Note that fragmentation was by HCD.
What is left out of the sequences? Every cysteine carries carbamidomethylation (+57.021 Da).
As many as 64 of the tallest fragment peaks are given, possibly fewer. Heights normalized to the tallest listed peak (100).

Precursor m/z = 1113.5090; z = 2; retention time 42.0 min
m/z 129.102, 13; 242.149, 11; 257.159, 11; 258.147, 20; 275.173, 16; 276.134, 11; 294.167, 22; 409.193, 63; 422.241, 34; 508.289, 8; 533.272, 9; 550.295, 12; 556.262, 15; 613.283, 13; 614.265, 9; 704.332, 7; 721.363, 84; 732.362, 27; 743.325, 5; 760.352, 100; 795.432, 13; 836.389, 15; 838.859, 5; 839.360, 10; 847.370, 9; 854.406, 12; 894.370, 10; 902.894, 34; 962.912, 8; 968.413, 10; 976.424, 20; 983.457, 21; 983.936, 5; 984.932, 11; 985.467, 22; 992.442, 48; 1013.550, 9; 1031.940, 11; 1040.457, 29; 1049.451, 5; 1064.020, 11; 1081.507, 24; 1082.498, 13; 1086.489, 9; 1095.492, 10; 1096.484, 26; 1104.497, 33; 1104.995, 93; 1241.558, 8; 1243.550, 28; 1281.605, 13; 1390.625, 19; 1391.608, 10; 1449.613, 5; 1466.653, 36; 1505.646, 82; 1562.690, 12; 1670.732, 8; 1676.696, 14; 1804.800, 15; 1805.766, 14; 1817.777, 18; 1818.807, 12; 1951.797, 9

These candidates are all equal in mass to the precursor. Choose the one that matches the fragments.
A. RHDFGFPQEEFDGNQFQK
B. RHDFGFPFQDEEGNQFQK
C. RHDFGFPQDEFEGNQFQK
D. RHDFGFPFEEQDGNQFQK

A
Ion types: b and y; matched: 25 for A, 21 for B, 23 for C and 23 for D.

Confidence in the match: 99%
Fragment annotation: 275.173 -> y2+ +QK, 422.241 -> y3+ +F, 550.295 -> y4+ +Q, 721.363 -> y6+ +GN, 836.389 -> y7+ +D, 983.457 -> y8+ +F, 1241.558 -> y10+ +EE, 1466.653 -> y12+ +PQ, 1670.732 -> y14+ +GF, 294.167 -> b2+ +RH, 409.193 -> b3+ +D, 556.262 -> b4+ +F, 613.283 -> b5+ +G, 760.352 -> b6+ +F, 985.467 -> b8+ +PQ, 1243.550 -> b10+ +EE, 1390.625 -> b11+ +F, 1505.646 -> b12+ +D, 1562.690 -> b13+ +G, 1676.696 -> b14+ +N, 838.859 -> b14++, 1804.800 -> b15+ +Q, 902.894 -> b15++, 976.424 -> b16++ +F, 1040.457 -> b17++ +Q, 129.102 -> y1-H2O+, 257.159 -> y2-H2O+, 258.147 -> y2-NH3+, 533.272 -> y4-NH3+, 704.332 -> y6-NH3+, 1095.492 -> y9-NH3+, 1449.613 -> y12-NH3+, 743.325 -> b6-NH3+, 1096.484 -> b9-H2O+, 894.370 -> b15-NH3++, 1031.940 -> b17-NH3++, 732.362 -> a6+, 1104.497 -> prec-H2O++, 1104.995 -> prec-NH3++, 276.134 -> int. QF, 839.360 -> b14++ isotope